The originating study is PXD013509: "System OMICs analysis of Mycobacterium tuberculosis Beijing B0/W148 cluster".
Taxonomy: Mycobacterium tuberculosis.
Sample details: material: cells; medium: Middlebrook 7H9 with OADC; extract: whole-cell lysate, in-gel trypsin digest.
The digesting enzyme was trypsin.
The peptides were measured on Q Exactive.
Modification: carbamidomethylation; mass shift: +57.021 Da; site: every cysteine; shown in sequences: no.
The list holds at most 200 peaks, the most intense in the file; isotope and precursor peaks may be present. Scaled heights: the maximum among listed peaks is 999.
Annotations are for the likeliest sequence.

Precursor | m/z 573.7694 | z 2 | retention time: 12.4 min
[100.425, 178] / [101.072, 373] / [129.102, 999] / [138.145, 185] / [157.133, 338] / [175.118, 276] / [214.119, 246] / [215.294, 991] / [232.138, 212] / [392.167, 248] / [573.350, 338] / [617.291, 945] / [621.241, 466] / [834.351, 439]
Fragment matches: 621.241 [y5] | 834.351 [y7] | 101.072 [imm(Q)] | 157.133 [a2] | 175.118 [y1] | 392.167 [y3] | 232.138 [y2]
Potential peptides:
1. LAQNVNDCGR | confident, 99%
Monoisotopic mass: 1145.5248 Da
Bonds covered: 5 of 9
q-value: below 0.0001
Organism: Mycobacterium tuberculosis
Measured neutral mass: 1145.524 Da
Residues the ladder does not order: L1-Q3, N4-V5, N6-D7